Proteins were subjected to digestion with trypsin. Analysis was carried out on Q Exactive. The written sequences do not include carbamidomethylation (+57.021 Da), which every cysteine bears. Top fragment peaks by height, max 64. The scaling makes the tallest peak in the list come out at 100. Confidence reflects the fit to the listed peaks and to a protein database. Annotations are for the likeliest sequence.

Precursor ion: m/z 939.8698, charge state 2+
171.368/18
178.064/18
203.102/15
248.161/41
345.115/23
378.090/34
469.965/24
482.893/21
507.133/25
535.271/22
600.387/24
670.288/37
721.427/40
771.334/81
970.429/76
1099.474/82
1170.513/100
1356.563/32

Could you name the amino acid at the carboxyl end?
It is lysine (K).

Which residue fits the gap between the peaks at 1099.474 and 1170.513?
They sit 71.039 apart, and that matches alanine (A) (residue mass 71.037).

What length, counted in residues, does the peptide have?
Length: 16 residues.

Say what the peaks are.
  203.102 b2
  248.161 y2
  378.090 int CCG
  507.133 int CCGE
  670.288 y5
  771.334 y6
  970.429 y8
  1099.474 y9
  1170.513 y10
  1356.563 y12

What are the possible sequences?
TTCCGEAEAQTCFDTK, very strong

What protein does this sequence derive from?
Albumin 1 (alb1, P21848), residues 184 to 199 (not unique: other genes encoding it, 1).

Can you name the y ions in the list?
y2, y5, y6, y8, y9, y10 and y12.